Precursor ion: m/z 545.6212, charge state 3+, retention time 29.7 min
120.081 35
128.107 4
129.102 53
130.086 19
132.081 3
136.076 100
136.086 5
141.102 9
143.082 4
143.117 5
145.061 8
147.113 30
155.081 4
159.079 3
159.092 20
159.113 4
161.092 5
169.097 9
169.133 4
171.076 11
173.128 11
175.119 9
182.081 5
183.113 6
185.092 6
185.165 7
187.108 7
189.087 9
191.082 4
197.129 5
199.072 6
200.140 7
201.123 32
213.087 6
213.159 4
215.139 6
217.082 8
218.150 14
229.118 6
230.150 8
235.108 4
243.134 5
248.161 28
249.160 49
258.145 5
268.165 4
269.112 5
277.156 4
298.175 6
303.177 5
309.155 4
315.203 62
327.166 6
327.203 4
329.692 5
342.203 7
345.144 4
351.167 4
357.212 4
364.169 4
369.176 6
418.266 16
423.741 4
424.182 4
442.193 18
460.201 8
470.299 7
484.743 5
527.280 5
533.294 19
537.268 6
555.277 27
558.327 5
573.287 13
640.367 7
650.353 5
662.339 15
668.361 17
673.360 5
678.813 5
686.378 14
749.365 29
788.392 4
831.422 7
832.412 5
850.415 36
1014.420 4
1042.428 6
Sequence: ESKDILVTSEDGITK [0.99]
Modified residues: none
Elemental formula: C69H119N17O28
Theoretical neutral mass: 1633.8410 Da
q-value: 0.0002
Neutral mass: 1633.842 Da
Peak annotations: y1-H2O 129.102 | y1-NH3 130.086 | y1 147.113 | a2 189.087 | b2-H2O 199.072 | y4-NH3++ 201.123 | b2 217.082 | y2-H2O 230.150 | y2 248.161 | y5-H2O++ 258.145 | b3-H2O 327.166 | internal DIL 342.203 | internal KDI 357.212 | y4 418.266 | b4-H2O 442.193 | b4 460.201 | internal KDIL 470.299 | y5 533.294 | b5-H2O 555.277 | b5 573.287 | y6 662.339 | b6-H2O 668.361 | b6 686.378 | y7 749.365 | y8-H2O 832.412 | y8 850.415

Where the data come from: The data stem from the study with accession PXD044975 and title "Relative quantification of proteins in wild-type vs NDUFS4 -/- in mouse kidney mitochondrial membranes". The sample comes from Mus musculus. The sample: material: kidney mitochondrial membranes; genotype: wild type; health: healthy; time: age 4-5 weeks. Enzymatic digestion was performed using trypsin. Spectra were recorded on Q Exactive HF using HCD fragmentation.